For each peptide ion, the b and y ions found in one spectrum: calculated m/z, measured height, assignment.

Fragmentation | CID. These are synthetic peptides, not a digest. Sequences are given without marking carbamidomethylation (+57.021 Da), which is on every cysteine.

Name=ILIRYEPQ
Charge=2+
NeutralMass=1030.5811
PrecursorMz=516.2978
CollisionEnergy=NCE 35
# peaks
147.076 = 1 "y1"
227.175 = 20 "b2"
244.129 = 65 "y2"
340.259 = 2 "b3"
373.172 = 2 "y3"
394.737 = 2 "b6++"
403.214 = 5 "y6++"
443.263 = 11 "b7++"
459.756 = 17 "y7++"
496.361 = 6 "b4"
536.235 = 2 "y4"
659.424 = 7 "b5"
692.336 = 7 "y5"
788.466 = 100 "b6"
805.420 = 42 "y6"
885.519 = 3 "b7"
918.504 = 3 "y7"
END

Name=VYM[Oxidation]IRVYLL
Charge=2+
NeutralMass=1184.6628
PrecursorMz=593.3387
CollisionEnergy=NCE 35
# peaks
245.186 = 14 "y2"
263.139 = 5 "b2"
408.249 = 3 "y3"
410.174 = 4 "b3"
462.273 = 4 "y7++"
471.249 = 13 "b7++"
507.318 = 4 "y4"
523.258 = 2 "b4"
527.791 = 100 "b8++"
543.804 = 4 "y8++"
663.419 = 7 "y5"
679.360 = 12 "b5"
776.503 = 7 "y6"
778.428 = 10 "b6"
923.538 = 14 "y7"
941.491 = 31 "b7"
1054.575 = 13 "b8"
END

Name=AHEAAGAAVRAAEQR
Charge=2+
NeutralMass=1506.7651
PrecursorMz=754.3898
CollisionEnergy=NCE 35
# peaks
303.178 = 44 "y2"
304.643 = 3 "b7++"
338.146 = 13 "b3"
409.183 = 7 "b4"
432.220 = 2 "y3"
480.220 = 10 "b5"
486.273 = 2 "y9++"
503.257 = 4 "y4"
514.783 = 2 "y10++"
537.242 = 4 "b6"
550.302 = 2 "y11++"
574.294 = 15 "y5"
585.821 = 60 "y12++"
608.279 = 10 "b7"
650.342 = 11 "y13++"
667.334 = 3 "b14++"
679.316 = 10 "b8"
718.871 = 5 "y14++"
730.395 = 3 "y6"
778.384 = 6 "b9"
829.464 = 1 "y7"
900.501 = 2 "y8"
934.485 = 9 "b10"
971.538 = 1 "y9"
1005.522 = 3 "b11"
1028.560 = 4 "y10"
1076.560 = 8 "b12"
1099.597 = 2 "y11"
1170.634 = 2 "y12"
1205.602 = 100 "b13"
1299.676 = 1 "y13"
1333.661 = 19 "b14"
END

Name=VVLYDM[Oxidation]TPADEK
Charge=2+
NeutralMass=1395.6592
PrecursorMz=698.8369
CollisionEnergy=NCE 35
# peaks
199.144 = 2 "b2"
276.155 = 5 "y2"
312.228 = 8 "b3"
391.182 = 3 "y3"
462.219 = 2 "y4"
475.292 = 4 "b4"
543.226 = 6 "y9++"
559.272 = 24 "y5"
590.318 = 13 "b5"
599.768 = 100 "y10++"
649.303 = 6 "y11++"
660.320 = 11 "y6"
737.354 = 4 "b6"
807.355 = 11 "y7"
838.401 = 10 "b7"
922.382 = 39 "y8"
1006.491 = 2 "b9"
1085.446 = 41 "y9"
1121.518 = 7 "b10"
1198.530 = 26 "y10"
1250.561 = 3 "b11"
END

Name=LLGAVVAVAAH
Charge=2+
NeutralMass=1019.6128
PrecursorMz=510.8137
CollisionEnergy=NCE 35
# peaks
156.077 = 1 "y1"
227.175 = 26 "b2"
284.197 = 3 "b3"
298.151 = 11 "y3"
355.234 = 19 "b4"
397.219 = 22 "y4"
454.302 = 44 "b5"
468.257 = 31 "y5"
553.371 = 26 "b6"
567.325 = 58 "y6"
624.408 = 16 "b7"
666.393 = 43 "y7"
723.476 = 9 "b8"
737.430 = 7 "y8"
794.513 = 100 "b9"
865.551 = 2 "b10"
907.536 = 2 "y10"
END

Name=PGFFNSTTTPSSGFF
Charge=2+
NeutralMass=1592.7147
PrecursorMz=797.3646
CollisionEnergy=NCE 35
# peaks
313.155 = 1 "y2"
449.218 = 2 "b4"
457.208 = 2 "y4"
563.261 = 5 "b5"
641.293 = 100 "y6"
650.293 = 6 "b6"
742.341 = 19 "y7"
751.341 = 8 "b7"
843.388 = 4 "y8"
852.389 = 13 "b8"
944.436 = 3 "y9"
953.436 = 81 "b9"
1031.468 = 4 "y10"
1137.521 = 4 "b11"
1145.511 = 2 "y11"
1224.553 = 4 "b12"
1281.575 = 6 "b13"
1428.643 = 2 "b14"
END